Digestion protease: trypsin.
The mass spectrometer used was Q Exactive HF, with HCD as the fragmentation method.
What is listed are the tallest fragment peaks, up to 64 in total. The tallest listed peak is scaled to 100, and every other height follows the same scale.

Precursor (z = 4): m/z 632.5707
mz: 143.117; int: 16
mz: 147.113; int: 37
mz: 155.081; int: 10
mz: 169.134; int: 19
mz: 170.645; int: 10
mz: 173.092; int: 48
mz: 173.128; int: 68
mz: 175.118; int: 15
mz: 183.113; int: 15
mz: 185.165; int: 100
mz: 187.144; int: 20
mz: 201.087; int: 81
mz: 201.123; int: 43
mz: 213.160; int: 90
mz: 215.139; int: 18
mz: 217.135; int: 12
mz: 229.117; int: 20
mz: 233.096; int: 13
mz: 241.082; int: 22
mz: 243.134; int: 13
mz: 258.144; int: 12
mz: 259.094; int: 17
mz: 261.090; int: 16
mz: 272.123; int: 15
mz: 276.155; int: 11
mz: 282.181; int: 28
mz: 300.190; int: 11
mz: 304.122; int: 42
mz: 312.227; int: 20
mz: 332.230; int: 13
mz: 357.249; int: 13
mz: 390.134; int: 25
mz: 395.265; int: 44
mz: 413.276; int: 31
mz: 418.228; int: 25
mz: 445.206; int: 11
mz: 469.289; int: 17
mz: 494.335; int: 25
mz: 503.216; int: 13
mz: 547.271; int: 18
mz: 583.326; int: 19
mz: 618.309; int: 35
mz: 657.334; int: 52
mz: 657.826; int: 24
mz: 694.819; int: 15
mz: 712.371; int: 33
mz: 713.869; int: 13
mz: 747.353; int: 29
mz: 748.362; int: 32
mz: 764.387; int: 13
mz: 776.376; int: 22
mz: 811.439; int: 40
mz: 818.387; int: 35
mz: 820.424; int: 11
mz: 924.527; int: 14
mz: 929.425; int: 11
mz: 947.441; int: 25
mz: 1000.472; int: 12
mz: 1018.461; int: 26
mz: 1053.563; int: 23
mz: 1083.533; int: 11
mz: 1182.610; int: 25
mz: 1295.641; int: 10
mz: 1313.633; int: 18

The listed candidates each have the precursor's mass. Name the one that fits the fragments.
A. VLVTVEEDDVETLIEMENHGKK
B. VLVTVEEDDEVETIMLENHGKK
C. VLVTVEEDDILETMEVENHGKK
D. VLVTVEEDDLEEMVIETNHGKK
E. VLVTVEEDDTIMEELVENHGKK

Choose E, VLVTVEEDDTIMEELVENHGKK. Compare the matched b and y ions: 10 for A, 10 for B, 11 for C, 9 for D and 17 for E.

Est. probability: 99%
Annotated peaks: y1 at 147.113; y3 at 332.230; y4 at 469.289; y5 at 583.326; y6 at 712.371; y7 at 811.439; y8 at 924.527; y9 at 1053.563; y10 at 1182.610; y11 at 1313.633; y11++ at 657.334; y12++ at 713.869; y13++ at 764.387; b2 at 213.160; b3 at 312.227; b4 at 413.276; b9 at 1000.472; y11-H2O at 1295.641; b4-H2O at 395.265; b5-H2O at 494.335; b10-H2O at 1083.533; a2 at 185.165; internal VT-CO at 173.128; internal VT-H2O at 183.113; internal TI-CO at 187.144; internal VT at 201.123; internal TI at 215.139; internal VE at 229.117; internal ME-CO at 233.096; internal EE-H2O at 241.082; internal EL at 243.134; internal EE at 259.094; internal ME at 261.090; internal VTV-H2O at 282.181; internal VTV at 300.190; internal MEE at 390.134; internal IMEE at 503.216
Probable co-eluting peptide: AELEYGLVAEAEAEAAEK/3 at m/z 631.64, with b2 at 201.087; y2 at 276.155; y4 at 418.228; y5 at 547.271; y6 at 618.309; y7 at 747.353; b7 at 776.376; y8 at 818.387; y10 at 1018.461